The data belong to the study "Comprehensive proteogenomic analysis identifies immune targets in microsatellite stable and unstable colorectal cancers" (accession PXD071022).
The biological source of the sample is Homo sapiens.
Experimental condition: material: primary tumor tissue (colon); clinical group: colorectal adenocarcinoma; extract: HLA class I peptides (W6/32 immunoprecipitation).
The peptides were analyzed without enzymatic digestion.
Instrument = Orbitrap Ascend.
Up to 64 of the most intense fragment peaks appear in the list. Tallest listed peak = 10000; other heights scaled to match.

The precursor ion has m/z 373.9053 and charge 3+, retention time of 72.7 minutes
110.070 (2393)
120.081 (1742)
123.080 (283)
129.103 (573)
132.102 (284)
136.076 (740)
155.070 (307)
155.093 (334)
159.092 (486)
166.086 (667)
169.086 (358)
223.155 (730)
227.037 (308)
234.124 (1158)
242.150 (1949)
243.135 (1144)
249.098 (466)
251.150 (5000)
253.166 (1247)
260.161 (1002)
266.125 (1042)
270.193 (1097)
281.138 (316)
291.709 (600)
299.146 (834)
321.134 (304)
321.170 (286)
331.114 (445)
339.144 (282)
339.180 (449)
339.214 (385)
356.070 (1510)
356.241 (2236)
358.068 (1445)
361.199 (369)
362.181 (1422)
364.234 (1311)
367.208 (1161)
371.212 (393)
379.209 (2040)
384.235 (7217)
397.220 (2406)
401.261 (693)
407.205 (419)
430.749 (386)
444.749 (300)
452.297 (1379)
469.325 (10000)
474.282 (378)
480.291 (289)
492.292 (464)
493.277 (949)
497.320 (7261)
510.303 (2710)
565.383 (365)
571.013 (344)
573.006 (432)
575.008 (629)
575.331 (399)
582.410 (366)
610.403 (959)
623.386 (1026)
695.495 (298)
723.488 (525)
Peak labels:
132.102 y1
260.161 y2
397.220 y3
510.303 y4
623.386 y5
270.193 b2
384.235 b3
497.320 b4
610.403 b5
723.488 b6
242.150 y2-H2O
243.135 y2-NH3
379.209 y3-H2O
492.292 y4-H2O
493.277 y4-NH3
253.166 b2-NH3
367.208 b3-NH3
480.291 b4-NH3
356.241 a3
469.325 a4
582.410 a5
695.495 a6
223.155 internal LH-CO
251.150 internal LH
266.125 internal HQ
364.234 internal LLH
110.070 imm(H)
Possible peptides:
1. IRNILLHQL, firm
Modifications: none
Monoisotopic mass: 1118.6924 Da
Error: +1.5 ppm
Intensity explained: 72%
Bond coverage: 7 of 8
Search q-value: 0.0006
Protein: 2'-5'-oligoadenylate synthase 2 (OAS2, P29728)
Residues: 276-284
Measured neutral mass: 1118.694 Da
Order not fixed by the main ion series: I1-R2